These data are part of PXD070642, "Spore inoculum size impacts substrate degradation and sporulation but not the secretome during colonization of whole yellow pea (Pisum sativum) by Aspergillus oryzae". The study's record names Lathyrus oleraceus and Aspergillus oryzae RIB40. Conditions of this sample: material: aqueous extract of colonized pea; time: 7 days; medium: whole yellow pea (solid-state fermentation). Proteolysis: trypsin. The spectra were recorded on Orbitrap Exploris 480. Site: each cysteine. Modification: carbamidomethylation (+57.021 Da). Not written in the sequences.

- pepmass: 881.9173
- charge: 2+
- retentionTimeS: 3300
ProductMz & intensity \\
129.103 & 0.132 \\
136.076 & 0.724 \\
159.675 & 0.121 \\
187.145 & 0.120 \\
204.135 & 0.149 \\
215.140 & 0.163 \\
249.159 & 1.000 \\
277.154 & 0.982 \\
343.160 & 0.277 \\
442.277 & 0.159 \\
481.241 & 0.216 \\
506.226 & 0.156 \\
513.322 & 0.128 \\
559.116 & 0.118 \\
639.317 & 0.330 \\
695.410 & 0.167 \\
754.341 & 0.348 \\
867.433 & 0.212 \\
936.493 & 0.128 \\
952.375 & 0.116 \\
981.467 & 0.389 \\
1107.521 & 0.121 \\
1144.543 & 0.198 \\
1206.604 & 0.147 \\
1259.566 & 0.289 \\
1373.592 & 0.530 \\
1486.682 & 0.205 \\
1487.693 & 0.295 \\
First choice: LYINDYNLDSANYGK
Chance of being right: 99%
Other possibilities: none close
Mods: none; Chemical formula: C79H115N19O27; Theoretical neutral mass: 1761.8210 Da; Intensity explained: 83%; Cleavages seen: 10 of 14; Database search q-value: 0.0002; Protein match: Endo-1,4-beta-xylanase F3 (xynF3, Q96VB6); Location: 191-205; Protein's organism: Aspergillus oryzae; Order not shown by the fragments: L1-Y2, S10-A11, N12-Y13, G14-K15
Fragment assignments:
  129.103 y1-H2O+
  136.076 Imm-Y
  204.135 y2+
  249.159 a2+
  277.154 b2+
  343.160 IND internal
  481.241 y4+
  506.226 YIND internal
  639.317 y6+
  754.341 y7+
  867.433 y8+
  981.467 y9+
  1107.521 b9-NH3+
  1144.543 y10+
  1259.566 y11+
  1373.592 y12+
  1486.682 y13+
  1487.693 y13+ iso1